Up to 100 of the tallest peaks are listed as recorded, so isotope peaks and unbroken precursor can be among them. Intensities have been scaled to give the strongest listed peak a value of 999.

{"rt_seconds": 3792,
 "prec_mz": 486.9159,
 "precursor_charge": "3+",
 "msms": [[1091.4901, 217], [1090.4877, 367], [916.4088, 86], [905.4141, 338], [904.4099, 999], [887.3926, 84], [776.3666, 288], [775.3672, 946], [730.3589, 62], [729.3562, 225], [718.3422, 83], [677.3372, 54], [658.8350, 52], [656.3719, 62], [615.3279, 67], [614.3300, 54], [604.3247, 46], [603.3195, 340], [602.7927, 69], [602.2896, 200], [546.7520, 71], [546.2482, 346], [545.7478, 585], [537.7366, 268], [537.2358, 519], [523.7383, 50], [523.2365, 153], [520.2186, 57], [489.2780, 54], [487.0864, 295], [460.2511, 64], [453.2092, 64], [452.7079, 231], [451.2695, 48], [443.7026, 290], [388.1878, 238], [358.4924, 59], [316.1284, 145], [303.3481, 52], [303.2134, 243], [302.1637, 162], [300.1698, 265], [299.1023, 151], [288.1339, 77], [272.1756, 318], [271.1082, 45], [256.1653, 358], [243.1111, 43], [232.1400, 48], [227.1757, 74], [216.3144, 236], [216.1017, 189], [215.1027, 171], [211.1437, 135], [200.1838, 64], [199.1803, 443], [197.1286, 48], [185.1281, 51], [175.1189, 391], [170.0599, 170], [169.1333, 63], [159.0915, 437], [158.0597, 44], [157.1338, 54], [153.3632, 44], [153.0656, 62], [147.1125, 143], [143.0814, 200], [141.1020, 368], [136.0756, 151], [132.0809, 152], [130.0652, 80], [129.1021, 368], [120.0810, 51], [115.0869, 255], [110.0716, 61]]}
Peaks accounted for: 175.1189 y1 +R, 303.2134 y2 +K, 489.2780 y4 +GE, 603.3195 y5 +N, 302.1637 y5 2+, 718.3422 y6 +D, 775.3672 y7 +G, 388.1878 y7 2+, 904.4099 y8 +E, 452.7079 y8 2+, 1090.4877 y9 +W, 545.7478 y9 2+, 602.2896 y10 2+ +I, 658.8350 y11 2+ +I, 143.0814 b2 +AA, 256.1653 b3 +I, 443.7026 y8-H2O 2+, 537.2358 y9-NH3 2+, 115.0869 a2, 157.1338 int(AI-CO), 185.1281 int(AI), 199.1803 int(II-CO), 227.1757 int(II), 272.1756 int(IW-CO), 288.1339 int(WE-CO), 300.1698 int(IW), 316.1284 int(WE), 159.0915 immonium W, 200.1838 int(II-CO) 13C, 453.2092 y8 2+ 13C, 537.7366 y9-NH3 2+ 13C, 546.2482 y9 2+ 13C, 546.7520 y9 2+ 13C2, 602.7927 y10 2+ 13C, 604.3247 y5 13C, 776.3666 y7 13C, 905.4141 y8 13C, 1091.4901 y9 13C
Ranking:
  AAIIWEGDNGEKR (0.99)
Chemical formula: C63H99N19O21
Calculated monoisotopic mass: 1457.7263 Da
Precursor mass error: -0.3 ppm
Bonds covered: 10 of 12
Neutral mass: 1457.726 Da

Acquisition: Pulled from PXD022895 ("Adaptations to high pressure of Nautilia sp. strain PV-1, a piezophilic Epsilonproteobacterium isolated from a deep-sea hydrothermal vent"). The analysed material came from Nautilia sp. PV-1. Recorded for this sample: strain: PV-1; material: cells; genome: NZ_CP026530. For digestion, trypsin was used. The mass spectrometer was Q Exactive HF.